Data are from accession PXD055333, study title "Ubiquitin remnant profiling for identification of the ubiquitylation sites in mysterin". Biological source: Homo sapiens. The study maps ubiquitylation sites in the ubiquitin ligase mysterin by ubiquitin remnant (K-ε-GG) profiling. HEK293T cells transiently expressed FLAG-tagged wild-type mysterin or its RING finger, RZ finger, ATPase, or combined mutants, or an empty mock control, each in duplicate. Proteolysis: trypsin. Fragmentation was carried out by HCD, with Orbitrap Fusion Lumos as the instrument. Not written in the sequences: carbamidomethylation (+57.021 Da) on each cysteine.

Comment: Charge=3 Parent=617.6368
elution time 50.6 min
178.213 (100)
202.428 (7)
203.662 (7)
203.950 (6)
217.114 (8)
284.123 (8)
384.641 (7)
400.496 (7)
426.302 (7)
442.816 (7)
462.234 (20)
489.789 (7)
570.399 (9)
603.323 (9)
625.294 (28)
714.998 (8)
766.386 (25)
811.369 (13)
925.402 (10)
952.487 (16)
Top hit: IGHATK(gg)GFNWYGTER
Confidence: 0.90
Runners-up: none
Elemental formula: C83H119N25O24
Calculated monoisotopic mass: 1849.8860 Da
Precursor error: +1.4 ppm
Intensity explained: 23%
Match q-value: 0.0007
Protein match: Chromodomain-helicase-DNA-binding protein 1-like (CHD1L, Q86WJ1)
Position in protein: 843-857
Taxon: Homo sapiens
Peak identities:
625.294: y(5)
462.234: y(4)
811.369: y(6)
925.402: y(7)